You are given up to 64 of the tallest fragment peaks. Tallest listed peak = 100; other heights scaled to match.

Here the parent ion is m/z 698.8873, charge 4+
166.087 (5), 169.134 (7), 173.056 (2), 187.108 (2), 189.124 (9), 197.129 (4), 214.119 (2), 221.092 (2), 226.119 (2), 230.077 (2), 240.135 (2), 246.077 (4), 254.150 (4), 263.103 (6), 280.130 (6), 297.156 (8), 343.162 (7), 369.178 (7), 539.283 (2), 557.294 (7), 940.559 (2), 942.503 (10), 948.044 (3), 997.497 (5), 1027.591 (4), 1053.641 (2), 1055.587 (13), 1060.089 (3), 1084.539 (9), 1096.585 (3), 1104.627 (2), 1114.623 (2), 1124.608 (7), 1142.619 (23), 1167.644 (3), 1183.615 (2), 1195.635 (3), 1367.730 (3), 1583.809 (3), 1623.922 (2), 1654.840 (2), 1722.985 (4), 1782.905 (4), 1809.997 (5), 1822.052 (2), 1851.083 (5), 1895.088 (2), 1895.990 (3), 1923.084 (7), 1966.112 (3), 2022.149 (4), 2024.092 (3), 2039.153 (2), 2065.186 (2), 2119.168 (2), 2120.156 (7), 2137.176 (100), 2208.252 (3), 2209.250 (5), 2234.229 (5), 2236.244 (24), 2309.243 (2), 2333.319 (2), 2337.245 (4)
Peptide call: GNDKVIREGDIVKRTGAIVDVPVGDGL
Est. probability: 90%
Mods: none
Molecular formula: C120H206N36O40
Precursor error: +0.3 ppm
Share of listed intensity explained: 56%
Bonds covered: 7 of 26
Protein match: ATP synthase subunit alpha, mitochondrial (atp-1, Q9XXK1)
Position in protein: 105-131
Taxon: Caenorhabditis elegans
Stretches of unproven order: G1-D10, I11-A17, P22-D25, G26-L27
Peaks accounted for:
169.134,int. VP-28
173.056,int. GD
189.124,y2
197.129,int. VP
230.077,int. ND
254.150,int. PVG
343.162,y4-18
369.178,int. PVGD
539.283,y6-18
557.294,y6
1060.089,b20-18^2+
1084.539,b10
1809.997,b17
1895.088,a18
1923.084,b18
2022.149,b19
2119.168,b20-18
2120.156,b20-17
2137.176,b20
2208.252,a21
2209.250,a21 M+1
2236.244,b21

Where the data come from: The sample was sourced from Caenorhabditis elegans. Conditions of this sample: strain: syp-4::ha(ie29); gfp::cosa-1(meIs8); genotype: HA-tagged SYP-4, GFP-tagged COSA-1; material: meiotic nuclei from germline; time: young adult (48 hours after L1); medium: peptone-enriched nematode growth medium with E. coli OP50; treatment: bait: anti-HA antibody (SYP-4::HA); extract: anti-HA immunoprecipitation, in-gel digestion. Peptides were produced with chymotrypsin as the protease.